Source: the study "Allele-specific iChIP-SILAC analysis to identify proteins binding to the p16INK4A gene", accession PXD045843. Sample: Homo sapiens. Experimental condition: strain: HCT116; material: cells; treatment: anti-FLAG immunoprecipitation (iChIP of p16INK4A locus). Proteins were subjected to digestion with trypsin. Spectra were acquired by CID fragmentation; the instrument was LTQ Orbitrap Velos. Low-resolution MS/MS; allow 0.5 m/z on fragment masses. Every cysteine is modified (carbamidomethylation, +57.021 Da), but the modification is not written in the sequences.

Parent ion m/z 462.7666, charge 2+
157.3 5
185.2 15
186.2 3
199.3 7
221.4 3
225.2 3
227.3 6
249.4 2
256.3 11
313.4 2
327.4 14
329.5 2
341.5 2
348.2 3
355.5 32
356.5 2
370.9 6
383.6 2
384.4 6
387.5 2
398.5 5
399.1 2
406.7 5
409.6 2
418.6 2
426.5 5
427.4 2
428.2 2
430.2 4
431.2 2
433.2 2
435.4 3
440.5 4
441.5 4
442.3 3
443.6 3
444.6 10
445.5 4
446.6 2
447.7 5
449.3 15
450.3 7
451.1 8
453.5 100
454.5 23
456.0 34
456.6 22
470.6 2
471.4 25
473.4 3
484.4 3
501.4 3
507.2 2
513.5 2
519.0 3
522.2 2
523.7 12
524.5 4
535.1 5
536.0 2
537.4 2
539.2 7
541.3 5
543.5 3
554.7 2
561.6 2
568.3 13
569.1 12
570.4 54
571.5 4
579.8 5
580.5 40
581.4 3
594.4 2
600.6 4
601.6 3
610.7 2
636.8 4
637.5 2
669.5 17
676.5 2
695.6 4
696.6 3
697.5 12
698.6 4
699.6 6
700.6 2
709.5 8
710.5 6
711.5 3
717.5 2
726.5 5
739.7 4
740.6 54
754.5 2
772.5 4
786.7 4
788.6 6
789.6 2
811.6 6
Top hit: LAAVVSACK(+6.02) (firm)
Modified residues: a heavy SILAC label on K9
Intensity explained: 41%
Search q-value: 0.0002
Peak assignments: 453.5 prec-H2O^2+, 740.6 y7, 570.4 y5, 355.5 b4, 471.4 y4, 669.5 y6, 185.2 b2, 256.3 b3, 811.6 y8, 157.3 a2, 571.5 y5 iso1, 772.5 b8, 356.5 b4 iso1